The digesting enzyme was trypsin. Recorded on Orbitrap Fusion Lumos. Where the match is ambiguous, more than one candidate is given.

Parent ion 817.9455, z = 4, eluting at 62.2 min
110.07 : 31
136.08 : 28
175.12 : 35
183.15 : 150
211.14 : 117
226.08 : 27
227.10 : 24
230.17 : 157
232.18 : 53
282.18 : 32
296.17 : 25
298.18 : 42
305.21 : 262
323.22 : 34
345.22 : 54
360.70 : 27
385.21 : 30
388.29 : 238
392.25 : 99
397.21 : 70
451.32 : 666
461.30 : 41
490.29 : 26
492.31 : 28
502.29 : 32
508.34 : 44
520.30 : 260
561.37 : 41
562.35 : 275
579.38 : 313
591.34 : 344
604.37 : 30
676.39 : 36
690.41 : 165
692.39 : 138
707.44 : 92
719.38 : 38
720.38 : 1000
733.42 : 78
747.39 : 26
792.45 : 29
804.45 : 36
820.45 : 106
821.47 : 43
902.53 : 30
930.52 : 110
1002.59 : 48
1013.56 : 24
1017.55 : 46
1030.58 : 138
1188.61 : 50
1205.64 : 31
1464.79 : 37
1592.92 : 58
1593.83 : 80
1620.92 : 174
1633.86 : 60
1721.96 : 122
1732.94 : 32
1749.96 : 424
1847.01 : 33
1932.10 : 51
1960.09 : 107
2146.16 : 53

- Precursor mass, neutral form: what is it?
  Neutral mass = 4 × (m/z − 1.00728) = 3267.753 Da.

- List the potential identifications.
  (tmtpro)-SQAEPLSGNK(tmtpro)EPLADTSNNQQK(tmtpro)
Posterior probability: 0.99

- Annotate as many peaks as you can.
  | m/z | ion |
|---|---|
| 451.32 | y1 |
| 579.38 | y2 |
| 707.44 | y3 |
| 821.47 | y4 |
| 392.25 | b1 |
| 520.30 | b2 |
| 591.34 | b3 |
| 720.38 | b4 |
| 930.52 | b6 |
| 1017.55 | b7 |
| 1188.61 | b9 |
| 1620.92 | b10 |
| 1749.96 | b11 |
| 1847.01 | b12 |
| 1960.09 | b13 |
| 2146.16 | b15 |
| 561.37 | y2-H2O |
| 562.35 | y2-NH3 |
| 690.41 | y3-NH3 |
| 804.45 | y4-NH3 |
| 502.29 | b2-H2O |
| 1732.94 | b11-NH3 |
| 492.31 | a2 |
| 692.39 | a4 |
| 902.53 | a6 |
| 1592.92 | a10 |
| 1721.96 | a11 |
| 1932.10 | a13 |
| 183.15 | internal-PL-CO |
| 211.14 | internal-PL |
| 227.10 | internal-EP |
| 282.18 | internal-PLA |
| 298.18 | internal-PLS |
| 397.21 | internal-PLAD |
| 604.37 | internal-GNK(tmtpro) |
| 676.39 | internal-NK(tmtpro)E |
| 733.42 | internal-GNK(tmtpro)E |
| 305.21 | whole tag |